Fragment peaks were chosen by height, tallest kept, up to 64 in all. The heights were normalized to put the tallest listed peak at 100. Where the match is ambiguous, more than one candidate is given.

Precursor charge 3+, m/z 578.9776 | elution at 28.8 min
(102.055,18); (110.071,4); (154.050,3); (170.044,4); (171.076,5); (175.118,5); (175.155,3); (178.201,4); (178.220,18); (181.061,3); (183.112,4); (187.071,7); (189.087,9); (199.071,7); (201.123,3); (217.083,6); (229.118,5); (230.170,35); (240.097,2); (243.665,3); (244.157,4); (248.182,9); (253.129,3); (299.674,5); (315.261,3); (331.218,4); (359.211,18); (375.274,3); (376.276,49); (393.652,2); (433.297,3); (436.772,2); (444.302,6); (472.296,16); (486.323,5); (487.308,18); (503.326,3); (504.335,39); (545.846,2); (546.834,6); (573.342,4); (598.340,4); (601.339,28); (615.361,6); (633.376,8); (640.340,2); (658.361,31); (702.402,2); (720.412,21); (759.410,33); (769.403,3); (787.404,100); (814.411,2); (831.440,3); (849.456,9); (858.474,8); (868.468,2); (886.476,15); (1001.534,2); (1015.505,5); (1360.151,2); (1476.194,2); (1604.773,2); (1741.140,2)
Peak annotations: 376.276 is y1 +K[+229.1629], 504.335 is y2 +Q, 633.376 is y3 +E, 720.412 is y4 +S, 849.456 is y5 +E, 359.211 is b1 +[+229.1629]-E, 472.296 is b2 +L, 601.339 is b3 +E, 658.361 is b4 +G, 787.404 is b5 +E, 886.476 is b6 +V, 1015.505 is b7 +E, 486.323 is y2-H2O, 487.308 is y2-NH3, 244.157 is y2-NH3 2+, 615.361 is y3-H2O, 702.402 is y4-H2O, 831.440 is y5-H2O, 868.468 is b6-H2O, 331.218 is a1, 444.302 is a2, 573.342 is a3, 759.410 is a5, 858.474 is a6, 187.071 is EG internal, 189.087 is ES-CO internal, 199.071 is ES-H2O internal, 201.123 is EV-CO internal, 217.083 is ES internal, 229.118 is EV internal, 102.055 is Imm-E, 230.170 is whole tag
Peptide matches:
  [+229.1629]-ELEGEVESEQK[+229.1629] [99%]
Formula: C68[13C]8H125N15[15N]2O28; Calculated mass: 1733.9089 Da; Matched intensity: 81%; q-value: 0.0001; Protein match: Myosin-2 (Myh2, G3UW82); Protein positions: 1828-1838; Taxon: Mus musculus; Neutral mass: 1733.911 Da; Order not fixed by the main ion series: none

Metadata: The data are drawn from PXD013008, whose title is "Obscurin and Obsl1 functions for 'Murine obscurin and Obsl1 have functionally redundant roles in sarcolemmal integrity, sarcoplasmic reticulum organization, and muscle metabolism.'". Derived from Mus musculus. Experimental condition: run type: fraction series; material: soleus muscle. Enzyme: trypsin. How were the spectra acquired? On LTQ Orbitrap Elite, using HCD.